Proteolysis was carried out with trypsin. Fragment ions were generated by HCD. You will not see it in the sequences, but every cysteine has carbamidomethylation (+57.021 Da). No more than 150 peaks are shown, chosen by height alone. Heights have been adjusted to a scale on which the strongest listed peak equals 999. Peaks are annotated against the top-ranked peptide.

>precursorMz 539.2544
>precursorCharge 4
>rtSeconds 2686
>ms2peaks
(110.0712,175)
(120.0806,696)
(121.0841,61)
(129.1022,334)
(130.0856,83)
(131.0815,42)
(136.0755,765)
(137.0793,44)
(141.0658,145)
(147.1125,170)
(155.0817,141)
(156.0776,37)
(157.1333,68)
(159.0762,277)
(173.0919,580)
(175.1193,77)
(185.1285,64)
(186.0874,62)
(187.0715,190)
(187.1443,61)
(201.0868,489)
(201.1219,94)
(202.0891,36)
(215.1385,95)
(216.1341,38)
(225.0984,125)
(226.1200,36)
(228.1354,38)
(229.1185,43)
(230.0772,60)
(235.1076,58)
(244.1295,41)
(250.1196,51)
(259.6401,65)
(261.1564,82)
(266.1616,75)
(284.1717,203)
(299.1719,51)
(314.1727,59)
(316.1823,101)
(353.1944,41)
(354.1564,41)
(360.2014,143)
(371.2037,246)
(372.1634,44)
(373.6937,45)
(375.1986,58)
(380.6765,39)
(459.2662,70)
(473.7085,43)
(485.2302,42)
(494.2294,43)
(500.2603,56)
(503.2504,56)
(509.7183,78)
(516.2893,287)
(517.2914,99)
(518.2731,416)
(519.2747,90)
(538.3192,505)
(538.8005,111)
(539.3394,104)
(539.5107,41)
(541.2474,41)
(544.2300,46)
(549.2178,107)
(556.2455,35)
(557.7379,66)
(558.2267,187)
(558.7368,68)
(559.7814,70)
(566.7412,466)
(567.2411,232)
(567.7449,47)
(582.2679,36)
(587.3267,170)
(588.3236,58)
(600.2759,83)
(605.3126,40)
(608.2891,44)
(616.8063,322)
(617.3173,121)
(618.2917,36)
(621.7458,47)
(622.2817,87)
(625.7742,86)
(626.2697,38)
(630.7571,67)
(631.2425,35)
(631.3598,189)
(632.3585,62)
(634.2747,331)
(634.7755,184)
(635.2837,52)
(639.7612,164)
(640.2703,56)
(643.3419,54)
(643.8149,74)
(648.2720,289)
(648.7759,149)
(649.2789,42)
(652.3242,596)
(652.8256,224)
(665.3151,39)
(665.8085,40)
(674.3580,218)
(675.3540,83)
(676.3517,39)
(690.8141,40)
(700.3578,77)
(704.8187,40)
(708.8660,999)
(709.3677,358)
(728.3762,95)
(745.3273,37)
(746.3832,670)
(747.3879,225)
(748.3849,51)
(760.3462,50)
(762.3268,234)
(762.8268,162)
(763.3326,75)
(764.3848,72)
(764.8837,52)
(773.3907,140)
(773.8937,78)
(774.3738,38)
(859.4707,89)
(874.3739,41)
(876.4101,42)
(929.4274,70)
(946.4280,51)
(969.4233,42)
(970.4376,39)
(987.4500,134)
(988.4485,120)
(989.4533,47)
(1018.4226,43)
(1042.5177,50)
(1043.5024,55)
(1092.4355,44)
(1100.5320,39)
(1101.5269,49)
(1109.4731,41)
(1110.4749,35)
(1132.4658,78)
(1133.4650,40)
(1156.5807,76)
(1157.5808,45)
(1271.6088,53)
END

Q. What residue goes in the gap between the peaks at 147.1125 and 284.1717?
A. Observed difference: 137.0592. Matching residue: histidine (H). Residue mass: 137.0589.

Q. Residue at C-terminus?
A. K (lysine).

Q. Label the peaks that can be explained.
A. 147.11: y1 +K | 284.17: y2 +H | 371.20: y3 +S | 518.27: y4 +F | 259.64: y4++ | 631.36: y5 +L | 316.18: y5++ | 746.38: y6 +D | 373.69: y6++ | 859.47: y7 +L | 187.07: b2 +GE | 760.35: b7 | 380.68: b7++ | 1018.42: b9 +EE | 509.72: b9++ | 1132.47: b10 +N | 566.74: b10++ | 648.27: b11++ +Y | 704.82: b12++ +L | 762.33: b13++ +D | 129.10: y1-H2O | 130.09: y1-NH3 | 266.16: y2-H2O | 353.19: y3-H2O | 500.26: y4-H2O | 728.38: y6-H2O | 503.25: y8-NH3++ | 559.78: y9-H2O++ | 372.16: b7-NH3++ | 557.74: b10-H2O++ | 558.23: b10-NH3++ | 639.76: b11-NH3++ | 159.08: a2 | 201.12: internal-LD-CO | 216.13: internal-SK | 225.10: internal-SH | 229.12: internal-LD | 235.11: internal-FS | 244.13: internal-KD | 110.07: immonium H | 120.08: immonium F | 136.08: immonium Y | 121.08: immonium F M+1 | 137.08: immonium Y M+1 | 519.27: y4 M+1 | 567.24: b10++ M+1 | 567.74: b10++ M+2 | 632.36: y5 M+1 | 648.78: b11++ M+1 | 649.28: b11++ M+2 | 747.39: y6 M+1 | 748.38: y6 M+2 | 762.83: b13++ M+1 | 763.33: b13++ M+2 | 1133.47: b10 M+1

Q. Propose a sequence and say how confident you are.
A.
1. GESKKDDEENYLDLFSHK - 0.99

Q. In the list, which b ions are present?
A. b2, b7, b9, b10, b11, b12 and b13.

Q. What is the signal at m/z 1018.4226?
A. Assignment for m/z 1018.4226: b9, i.e. the first 9 residues (GESKKDDEE), charge 1+.

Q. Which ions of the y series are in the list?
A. y1, y2, y3, y4, y5, y6 and y7.